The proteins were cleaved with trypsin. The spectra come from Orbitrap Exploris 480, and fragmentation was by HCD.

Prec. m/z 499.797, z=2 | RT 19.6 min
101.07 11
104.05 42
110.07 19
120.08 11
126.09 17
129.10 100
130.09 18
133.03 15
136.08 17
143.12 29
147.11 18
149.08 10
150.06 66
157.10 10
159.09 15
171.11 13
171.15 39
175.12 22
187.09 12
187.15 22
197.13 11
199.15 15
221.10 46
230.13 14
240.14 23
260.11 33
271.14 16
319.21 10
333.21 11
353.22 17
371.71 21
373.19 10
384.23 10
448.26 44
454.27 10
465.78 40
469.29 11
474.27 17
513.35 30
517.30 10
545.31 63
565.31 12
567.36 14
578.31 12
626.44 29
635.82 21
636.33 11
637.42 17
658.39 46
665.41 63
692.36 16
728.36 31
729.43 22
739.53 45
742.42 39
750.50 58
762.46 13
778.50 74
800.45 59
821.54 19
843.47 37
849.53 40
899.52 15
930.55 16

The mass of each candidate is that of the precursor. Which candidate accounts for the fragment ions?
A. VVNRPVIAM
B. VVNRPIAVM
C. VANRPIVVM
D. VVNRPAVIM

A, that is, VVNRPVIAM.

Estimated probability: 99%
Fragment ions:
* 104.05 = imm. M
* 150.06 = y1
* 171.15 = a2
* 199.15 = b2
* 221.10 = y2
* 333.21 = b6(2+)
* 469.29 = b4
* 637.42 = a6
* 665.41 = b6
* 750.50 = a7
* 778.50 = b7
* 800.45 = y7
* 821.54 = a8
* 849.53 = b8
* 899.52 = y8